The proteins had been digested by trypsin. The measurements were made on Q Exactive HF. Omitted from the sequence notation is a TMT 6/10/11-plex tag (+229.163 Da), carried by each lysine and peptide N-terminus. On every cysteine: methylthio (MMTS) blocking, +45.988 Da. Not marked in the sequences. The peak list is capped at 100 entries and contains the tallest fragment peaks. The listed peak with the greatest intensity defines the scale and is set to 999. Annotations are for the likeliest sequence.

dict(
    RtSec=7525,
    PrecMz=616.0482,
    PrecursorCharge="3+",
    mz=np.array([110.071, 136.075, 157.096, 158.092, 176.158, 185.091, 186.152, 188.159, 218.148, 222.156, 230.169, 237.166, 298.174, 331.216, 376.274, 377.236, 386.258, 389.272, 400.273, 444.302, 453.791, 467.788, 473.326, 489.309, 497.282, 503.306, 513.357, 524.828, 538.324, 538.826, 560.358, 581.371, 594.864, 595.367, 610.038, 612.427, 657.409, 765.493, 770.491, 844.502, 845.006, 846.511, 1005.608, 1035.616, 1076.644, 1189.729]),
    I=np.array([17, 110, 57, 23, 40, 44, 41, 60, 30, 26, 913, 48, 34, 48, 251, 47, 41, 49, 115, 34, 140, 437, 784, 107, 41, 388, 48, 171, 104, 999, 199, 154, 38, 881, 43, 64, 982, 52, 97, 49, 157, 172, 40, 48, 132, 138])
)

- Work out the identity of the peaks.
  376.274,y1+ +K
473.326,y2+ +P
237.166,y2++
560.358,y3+ +S
657.409,y4+ +P
770.491,y5+ +L
377.236,b1+ +F
467.788,b4++ +KAE
1005.608,b5+ +A
503.306,b5++
1076.644,b6+ +A
538.826,b6++
1189.729,b7+ +L
595.367,b7++
157.096,internal PS-CO
185.091,internal PS
298.174,internal LPS
230.169,intact tag

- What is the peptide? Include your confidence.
  FKAEAALPSPK - 99%